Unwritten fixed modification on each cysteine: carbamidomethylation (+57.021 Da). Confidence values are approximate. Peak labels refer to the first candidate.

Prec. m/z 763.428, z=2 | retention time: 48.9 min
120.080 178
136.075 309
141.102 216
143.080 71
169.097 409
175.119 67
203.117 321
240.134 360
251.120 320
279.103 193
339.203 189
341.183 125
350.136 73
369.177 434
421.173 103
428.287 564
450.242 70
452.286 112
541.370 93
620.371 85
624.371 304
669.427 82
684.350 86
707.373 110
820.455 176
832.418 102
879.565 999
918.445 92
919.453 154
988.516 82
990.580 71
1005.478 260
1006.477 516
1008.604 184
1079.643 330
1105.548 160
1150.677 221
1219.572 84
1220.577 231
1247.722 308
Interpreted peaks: {"y4+": 428.287, "y5+ +L": 541.370, "y6+ +Q": 669.427, "y8+ +PL": 879.565, "y9+ +E": 1008.604, "y10+ +A": 1079.643, "y11+ +A": 1150.677, "y12+ +P": 1247.722, "y12++": 624.371, "a2+": 251.120, "internal PA-CO": 141.102, "internal AA": 143.080, "internal PA": 169.097, "internal PAA": 240.134, "internal PLQ": 339.203, "internal PAAE": 369.177, "internal PLQL": 452.286, "internal PLQLPA": 620.371, "imm. F": 120.080}
Best hit: FMPAAEPLQLPAIK
Confidence: 99%
Chemical formula: C72H116N16O18S; Monoisotopic mass: 1524.8374 Da; Share of listed intensity explained: 62%; Cleavages seen: 8 of 13; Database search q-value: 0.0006; Source protein: Vitamin D-binding protein (Gc, P21614); Peptide ends: one end was not made by the enzyme; Order not shown by the fragments: F1-M2, P7-L8, P11-K14

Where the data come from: The sample is from Mus musculus. Sample conditions: material: liver; extract: carbamyl-lysine peptide immunoenrichment. Protease: trypsin. Spectra were recorded on Orbitrap Fusion Lumos using HCD fragmentation.